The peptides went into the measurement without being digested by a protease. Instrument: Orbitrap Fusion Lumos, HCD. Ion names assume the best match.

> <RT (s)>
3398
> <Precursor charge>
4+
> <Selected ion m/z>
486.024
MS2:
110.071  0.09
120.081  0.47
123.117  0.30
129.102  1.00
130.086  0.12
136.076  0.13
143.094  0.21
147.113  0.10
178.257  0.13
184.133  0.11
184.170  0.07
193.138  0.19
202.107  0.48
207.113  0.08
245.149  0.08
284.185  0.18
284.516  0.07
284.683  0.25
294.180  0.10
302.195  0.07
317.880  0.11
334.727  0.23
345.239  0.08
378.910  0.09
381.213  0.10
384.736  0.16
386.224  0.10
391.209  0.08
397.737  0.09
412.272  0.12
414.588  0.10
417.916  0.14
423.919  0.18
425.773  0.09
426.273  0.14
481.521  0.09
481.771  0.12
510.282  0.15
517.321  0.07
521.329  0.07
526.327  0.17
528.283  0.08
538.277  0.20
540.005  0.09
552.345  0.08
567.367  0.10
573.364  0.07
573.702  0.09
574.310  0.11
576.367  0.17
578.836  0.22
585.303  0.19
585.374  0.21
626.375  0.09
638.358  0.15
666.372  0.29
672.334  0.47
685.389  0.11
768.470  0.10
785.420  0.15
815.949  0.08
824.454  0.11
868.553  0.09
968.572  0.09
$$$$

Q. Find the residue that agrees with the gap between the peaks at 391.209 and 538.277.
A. Spacing 147.068 -> phenylalanine (F), residue mass 147.068.

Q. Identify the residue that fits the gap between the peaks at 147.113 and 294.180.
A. The gap is 147.067, which matches phenylalanine (F), residue mass 147.068.

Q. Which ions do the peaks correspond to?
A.
m/z 147.113: y1 +K
m/z 294.180: y2 +F
m/z 381.213: y3 +S
m/z 528.283: y4 +F
m/z 585.303: y5 +G
m/z 672.334: y6 +S
m/z 785.420: y7 +L
m/z 574.310: y10++ +SFK
m/z 638.358: y11++ +K
m/z 391.209: b3 +RFS
m/z 538.277: b4 +F
m/z 666.372: b5 +K
m/z 397.737: b6++ +K
m/z 578.836: b9++ +SFK
m/z 386.224: b9+++
m/z 423.919: b10+++ +L
m/z 824.454: b14++
m/z 129.102: y1-H2O
m/z 130.086: y1-NH3
m/z 626.375: b10-H2O++
m/z 510.282: a4
m/z 481.521: precursor-H2O++++
m/z 481.771: precursor-NH3++++
m/z 120.081: Imm-F

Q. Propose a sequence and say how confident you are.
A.
1) RFSFKKSFKLSGFSFK (confident, 99%)

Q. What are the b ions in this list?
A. b3, b4, b5, b6, b9, b10 and b14.